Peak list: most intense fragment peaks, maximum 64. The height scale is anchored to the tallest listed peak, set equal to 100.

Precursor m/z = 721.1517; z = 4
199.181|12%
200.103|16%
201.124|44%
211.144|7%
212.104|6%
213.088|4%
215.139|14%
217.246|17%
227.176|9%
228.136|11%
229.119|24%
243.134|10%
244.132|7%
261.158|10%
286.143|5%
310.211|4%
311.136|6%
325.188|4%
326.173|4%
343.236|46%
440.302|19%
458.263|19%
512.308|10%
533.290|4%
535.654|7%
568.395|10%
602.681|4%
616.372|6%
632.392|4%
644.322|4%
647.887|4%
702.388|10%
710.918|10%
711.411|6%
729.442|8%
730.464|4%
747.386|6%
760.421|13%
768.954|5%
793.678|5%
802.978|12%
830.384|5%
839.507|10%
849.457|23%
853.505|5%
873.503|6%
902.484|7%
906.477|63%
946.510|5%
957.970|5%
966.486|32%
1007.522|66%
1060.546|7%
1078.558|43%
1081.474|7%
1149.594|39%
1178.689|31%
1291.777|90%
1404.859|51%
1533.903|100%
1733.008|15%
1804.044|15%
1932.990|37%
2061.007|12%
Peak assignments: 1533.903 = b14 | 1291.777 = b12 | 1007.522 = y9 | 906.477 = y8 | 1404.859 = b13 | 343.236 = y3 | 201.124 = DI-CO internal | 1078.558 = y10 | 1149.594 = y11 | 1178.689 = b11 | 229.119 = DI internal | 849.457 = y7 | 458.263 = y4 | 440.302 = b4 | 200.103 = AQ internal | 1804.044 = b17 | 1733.008 = b16 | 215.139 = LE-CO internal | 802.978 = b15++ | 199.181 = LI-CO internal | 702.388 = y6 | 568.395 = b5 | 243.134 = LE internal | 227.176 = LI internal | 535.654 = b15+++ | 1060.546 = y10-H2O | 286.143 = DIG internal | 326.173 = PDI internal | 213.088 = PD internal
Candidate: RGLIKPDIGIDLLEAQAATGFMIDPVK (prob. 99%)
Formula: C130H217N33O38S
Theoretical neutral mass: 2880.5783 Da
Matched intensity: 73%
Backbone bonds with an ion: 15 of 26
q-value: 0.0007
Source protein: Plectin (pleca, A0A8M9P1W1)
Position in protein: 3914-3940

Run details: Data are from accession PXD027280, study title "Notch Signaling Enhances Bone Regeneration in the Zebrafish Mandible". Organism: Danio rerio. Proteolysis: trypsin. The instrument used was Q Exactive HF. Multiply charged fragments may be listed at their singly charged m/z, since the data were charge-deconvoluted.